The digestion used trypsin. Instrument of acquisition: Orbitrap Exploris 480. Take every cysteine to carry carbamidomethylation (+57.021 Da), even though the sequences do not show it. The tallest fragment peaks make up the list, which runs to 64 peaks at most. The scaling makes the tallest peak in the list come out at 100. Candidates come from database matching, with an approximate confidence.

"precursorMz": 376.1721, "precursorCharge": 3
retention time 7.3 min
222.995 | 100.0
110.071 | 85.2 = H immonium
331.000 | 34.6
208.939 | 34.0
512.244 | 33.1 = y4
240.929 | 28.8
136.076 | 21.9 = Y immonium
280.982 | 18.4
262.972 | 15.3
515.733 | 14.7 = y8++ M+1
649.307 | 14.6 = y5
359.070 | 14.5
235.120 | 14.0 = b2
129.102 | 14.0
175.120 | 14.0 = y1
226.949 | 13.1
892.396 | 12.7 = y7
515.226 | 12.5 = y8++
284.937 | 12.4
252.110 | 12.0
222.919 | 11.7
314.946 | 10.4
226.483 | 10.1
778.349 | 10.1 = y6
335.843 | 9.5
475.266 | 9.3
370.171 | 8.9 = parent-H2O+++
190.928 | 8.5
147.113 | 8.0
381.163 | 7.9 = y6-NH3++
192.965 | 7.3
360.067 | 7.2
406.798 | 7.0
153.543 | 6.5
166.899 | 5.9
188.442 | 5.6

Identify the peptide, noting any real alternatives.
* PHNEHSYSR (confidence 0.99)

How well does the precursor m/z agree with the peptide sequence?
Computed m/z 376.1723, giving -0.6 ppm error.

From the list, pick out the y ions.
y1, y4, y5, y6, y7 and y8.